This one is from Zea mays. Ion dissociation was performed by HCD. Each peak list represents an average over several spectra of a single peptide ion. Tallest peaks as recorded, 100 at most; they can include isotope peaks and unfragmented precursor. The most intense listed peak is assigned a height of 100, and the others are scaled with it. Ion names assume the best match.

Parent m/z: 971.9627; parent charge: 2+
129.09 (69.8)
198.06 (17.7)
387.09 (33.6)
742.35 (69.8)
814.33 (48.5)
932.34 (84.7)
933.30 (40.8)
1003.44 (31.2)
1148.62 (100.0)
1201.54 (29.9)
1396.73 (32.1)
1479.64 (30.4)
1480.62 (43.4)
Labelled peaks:
m/z 742.35: y6
m/z 1148.62: y10
m/z 1396.73: y12
m/z 932.34: b8
m/z 1201.54: b11
m/z 1479.64: b13
m/z 1480.62: b13 isotope
Top candidate: DQSSETFHVVAYDFGIK (high)
Modifications: none; Formula: C88H127N21O29; Theoretical neutral mass: 1941.9109 Da; Matched intensity: 62%; Order not shown by the fragments: D1-E5, T6-F7, V9-A11, Y12-D13, F14-K17